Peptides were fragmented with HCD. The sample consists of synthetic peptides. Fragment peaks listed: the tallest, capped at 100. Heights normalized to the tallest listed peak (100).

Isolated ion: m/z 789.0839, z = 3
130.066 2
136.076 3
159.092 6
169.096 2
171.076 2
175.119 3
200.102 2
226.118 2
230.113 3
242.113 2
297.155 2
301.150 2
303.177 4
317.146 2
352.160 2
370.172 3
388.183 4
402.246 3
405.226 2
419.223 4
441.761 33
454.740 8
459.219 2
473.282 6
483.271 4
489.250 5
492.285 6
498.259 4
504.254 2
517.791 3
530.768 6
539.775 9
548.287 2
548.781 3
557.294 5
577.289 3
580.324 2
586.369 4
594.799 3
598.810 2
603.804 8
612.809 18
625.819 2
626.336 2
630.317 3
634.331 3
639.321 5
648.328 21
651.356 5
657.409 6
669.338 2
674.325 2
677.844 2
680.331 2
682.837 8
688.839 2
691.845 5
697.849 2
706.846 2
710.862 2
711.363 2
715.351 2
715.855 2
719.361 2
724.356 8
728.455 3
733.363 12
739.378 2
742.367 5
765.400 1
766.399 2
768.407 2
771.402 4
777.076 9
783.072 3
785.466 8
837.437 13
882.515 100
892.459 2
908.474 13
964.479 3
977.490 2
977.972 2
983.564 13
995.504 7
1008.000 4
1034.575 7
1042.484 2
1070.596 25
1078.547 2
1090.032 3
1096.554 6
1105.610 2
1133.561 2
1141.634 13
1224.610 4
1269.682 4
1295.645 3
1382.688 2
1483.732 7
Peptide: APARSPAWASTQASTPGAALAVQR
Estimated confidence: 99%
Other candidates: nothing close
Modified residues: none
Elemental formula: C102H165N33O32
Precursor error: +0.0 ppm
Backbone bonds with an ion: 20 of 23
Residues the ladder does not order: A3-S5, G17-A18
What each peak is: 175.12 y1; 303.18 y2; 402.25 y3; 473.28 y4; 586.37 y5; 657.41 y6; 785.47 y8; 882.52 y9; 441.76 y9^2; 983.56 y10; 492.29 y10^2; 1070.60 y11; 1141.63 y12; 1269.68 y13; 765.40 y23^3; 169.10 b2; 483.27 b5; 580.32 b6; 651.36 b7; 837.44 b8; 419.22 b8^2; 908.47 b9; 454.74 b9^2; 995.50 b10; 498.26 b10^2; 1096.55 b11; 548.78 b11^2; 1224.61 b12; 612.81 b12^2; 1295.65 b13; 648.33 b13^2; 1382.69 b14; 691.85 b14^2; 1483.73 b15; 742.37 b15^2; 626.34 y13-18^2; 634.33 b7-17; 977.49 b10-18; 489.25 b10-18^2; 1078.55 b11-18; 539.78 b11-18^2; 603.80 b12-18^2; 639.32 b13-18^2; 682.84 b14-18^2; 733.36 b15-18^2; 783.07 precursor-18^3; 200.10 internal QA; 226.12 internal PGA; 230.11 internal TQ; 297.16 internal PGAA; 301.15 internal TQA; 317.15 internal STQ; 388.18 internal ASTQ; 159.09 immonium W